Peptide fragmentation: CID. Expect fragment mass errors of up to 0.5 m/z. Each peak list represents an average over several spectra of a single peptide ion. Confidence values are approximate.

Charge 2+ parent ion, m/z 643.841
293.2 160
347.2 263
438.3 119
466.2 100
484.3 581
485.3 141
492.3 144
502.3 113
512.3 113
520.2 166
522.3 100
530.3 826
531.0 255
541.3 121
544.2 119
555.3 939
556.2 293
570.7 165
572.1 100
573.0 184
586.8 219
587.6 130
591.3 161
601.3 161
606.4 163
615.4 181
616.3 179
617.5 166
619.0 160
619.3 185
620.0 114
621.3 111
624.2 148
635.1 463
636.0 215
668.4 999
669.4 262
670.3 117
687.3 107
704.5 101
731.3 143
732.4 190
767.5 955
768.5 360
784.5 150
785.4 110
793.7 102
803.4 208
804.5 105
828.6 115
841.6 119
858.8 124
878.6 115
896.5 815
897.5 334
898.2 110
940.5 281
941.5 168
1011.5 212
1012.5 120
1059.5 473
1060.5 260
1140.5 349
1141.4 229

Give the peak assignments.
y3 at 347.2 | y4 at 484.3 | y5 at 555.3 | y6 at 668.4 | y7 at 767.5 | y8 at 896.5 | y9 at 1059.5 | y9^2+ at 530.3 | y10^2+ at 586.8 | y11^2+ at 615.4 | b5 at 520.2 | b6 at 619.3 | b7 at 732.4 | b8 at 803.4 | b9 at 940.5 | b10 at 1011.5 | b11 at 1140.5 | y4-H2O at 466.2 | b5-H2O at 502.3 | b6-H2O at 601.3 | a5 at 492.3 | prec-H2O^2+ at 635.1 | y4 M+1 at 485.3 | y5 M+1 at 556.2 | y6 M+1 at 669.4 | y7 M+1 at 768.5 | b8 M+1 at 804.5 | y8 M+1 at 897.5 | b9 M+1 at 941.5 | b10 M+1 at 1012.5 | y9 M+1 at 1060.5 | b11 M+1 at 1141.4

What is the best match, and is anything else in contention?
GGIYEVLAHAEK [99%]

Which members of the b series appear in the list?
b5, b6, b7, b8, b9, b10 and b11.